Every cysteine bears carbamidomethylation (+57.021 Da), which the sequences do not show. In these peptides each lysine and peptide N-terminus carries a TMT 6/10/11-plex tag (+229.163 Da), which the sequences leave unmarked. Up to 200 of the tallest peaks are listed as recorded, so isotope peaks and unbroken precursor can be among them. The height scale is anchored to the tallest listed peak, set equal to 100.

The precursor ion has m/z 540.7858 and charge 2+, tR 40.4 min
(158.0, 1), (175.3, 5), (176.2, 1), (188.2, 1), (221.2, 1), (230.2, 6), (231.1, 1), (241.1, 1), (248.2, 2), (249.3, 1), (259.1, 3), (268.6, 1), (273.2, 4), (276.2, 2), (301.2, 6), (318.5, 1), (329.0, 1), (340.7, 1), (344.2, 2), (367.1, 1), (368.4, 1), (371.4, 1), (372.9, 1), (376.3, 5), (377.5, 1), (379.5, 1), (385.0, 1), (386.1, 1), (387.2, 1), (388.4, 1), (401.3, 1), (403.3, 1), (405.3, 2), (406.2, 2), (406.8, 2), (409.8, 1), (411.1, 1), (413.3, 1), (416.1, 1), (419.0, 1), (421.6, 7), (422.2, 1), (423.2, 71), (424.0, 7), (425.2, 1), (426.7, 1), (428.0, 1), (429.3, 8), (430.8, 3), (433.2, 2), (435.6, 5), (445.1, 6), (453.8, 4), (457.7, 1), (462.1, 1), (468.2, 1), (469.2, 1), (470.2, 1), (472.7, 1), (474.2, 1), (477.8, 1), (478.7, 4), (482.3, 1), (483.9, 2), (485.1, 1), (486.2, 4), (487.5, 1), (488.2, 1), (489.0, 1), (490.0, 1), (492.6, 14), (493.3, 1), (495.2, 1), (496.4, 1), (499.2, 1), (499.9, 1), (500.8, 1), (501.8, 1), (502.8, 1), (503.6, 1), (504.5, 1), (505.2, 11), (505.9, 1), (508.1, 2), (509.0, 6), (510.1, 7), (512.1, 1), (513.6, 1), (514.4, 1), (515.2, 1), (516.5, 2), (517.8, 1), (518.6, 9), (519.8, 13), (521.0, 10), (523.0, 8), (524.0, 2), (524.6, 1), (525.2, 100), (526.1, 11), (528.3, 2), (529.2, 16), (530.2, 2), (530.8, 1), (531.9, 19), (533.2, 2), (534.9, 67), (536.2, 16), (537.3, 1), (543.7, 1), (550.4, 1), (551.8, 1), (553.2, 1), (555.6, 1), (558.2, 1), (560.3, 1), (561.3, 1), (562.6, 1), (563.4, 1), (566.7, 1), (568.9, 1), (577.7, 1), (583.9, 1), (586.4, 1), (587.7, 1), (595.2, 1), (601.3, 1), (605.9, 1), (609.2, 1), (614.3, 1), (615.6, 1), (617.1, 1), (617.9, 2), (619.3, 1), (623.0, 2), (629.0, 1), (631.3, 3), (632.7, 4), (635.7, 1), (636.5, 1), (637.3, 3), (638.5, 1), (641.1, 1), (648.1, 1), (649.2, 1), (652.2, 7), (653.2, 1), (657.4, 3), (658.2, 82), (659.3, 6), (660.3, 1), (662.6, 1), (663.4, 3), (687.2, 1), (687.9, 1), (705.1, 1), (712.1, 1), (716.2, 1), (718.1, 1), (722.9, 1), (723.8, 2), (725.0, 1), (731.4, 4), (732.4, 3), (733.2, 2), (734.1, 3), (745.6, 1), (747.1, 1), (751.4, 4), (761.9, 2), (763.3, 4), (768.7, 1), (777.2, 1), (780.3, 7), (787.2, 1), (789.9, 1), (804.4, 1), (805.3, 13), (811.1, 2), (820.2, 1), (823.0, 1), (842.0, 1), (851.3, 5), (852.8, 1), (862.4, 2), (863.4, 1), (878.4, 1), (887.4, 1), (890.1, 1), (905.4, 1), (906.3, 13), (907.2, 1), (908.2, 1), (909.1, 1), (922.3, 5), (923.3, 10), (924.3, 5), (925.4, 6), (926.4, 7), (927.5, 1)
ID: AQGGDFTR (prob. 98%)
Mods: only the fixed ones | Elemental formula: C43[13C]4H74N13[15N]O15 | Intensity explained: 45% | Cleavages seen: 6 of 7 | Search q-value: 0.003 | Protein's organism: Paratrimastix pyriformis | Precursor neutral mass: 1079.557 Da | Termini: one end was not made by the enzyme | Order taken from the database: G4-D5
Fragment ions: b4-H2O at 525.2, b5 at 658.2, y3 at 423.2, prec-H2O^2 at 531.9, b6 at 805.3, b7 at 906.3, b4-H2O 13C at 526.1, b2 at 429.3, y6 at 652.2, y7 at 780.3, b5 13C at 659.3, b1 at 301.2, b3 at 486.2, a1 at 273.2, y7-NH3 at 763.3, y2-NH3 at 259.1, b7 13C at 907.2, y6 13C at 653.2

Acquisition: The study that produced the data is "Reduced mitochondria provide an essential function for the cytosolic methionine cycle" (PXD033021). The material is from Paratrimastix pyriformis. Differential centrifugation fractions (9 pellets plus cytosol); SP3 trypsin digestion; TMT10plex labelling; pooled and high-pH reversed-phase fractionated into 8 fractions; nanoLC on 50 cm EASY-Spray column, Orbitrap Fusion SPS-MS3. Proteolysis: trypsin. Acquired on Orbitrap Fusion with CID. Fragment masses are of low resolution, good to about 0.5 m/z.